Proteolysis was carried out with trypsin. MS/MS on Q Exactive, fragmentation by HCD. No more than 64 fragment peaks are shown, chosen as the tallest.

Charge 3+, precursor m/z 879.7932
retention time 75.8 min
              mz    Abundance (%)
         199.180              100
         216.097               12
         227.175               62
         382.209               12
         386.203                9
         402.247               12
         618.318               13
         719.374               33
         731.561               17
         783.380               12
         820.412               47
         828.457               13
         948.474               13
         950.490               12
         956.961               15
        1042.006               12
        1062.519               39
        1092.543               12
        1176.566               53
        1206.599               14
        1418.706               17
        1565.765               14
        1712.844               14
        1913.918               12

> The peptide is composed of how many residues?
22 residues.

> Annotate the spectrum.
402.247 y3 +NLR, 618.318 y5 +TD, 719.374 y6 +T, 820.412 y7 +T, 948.474 y8 +Q, 1062.519 y9 +N, 1176.566 y10 +N, 1418.706 y11 +K[GG], 1565.765 y12 +F, 783.380 y12^2, 1712.844 y13 +F, 956.961 y15^2 +AE, 1042.006 y17^2 +AV, 1092.543 y18^2 +T, 227.175 b2 +II, 199.180 a2, 216.097 internal NT, 386.203 internal NTAV

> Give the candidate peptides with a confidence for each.
1) IILNTAVAEFFK[GG]NNQTTTDNLR (prob. 0.99)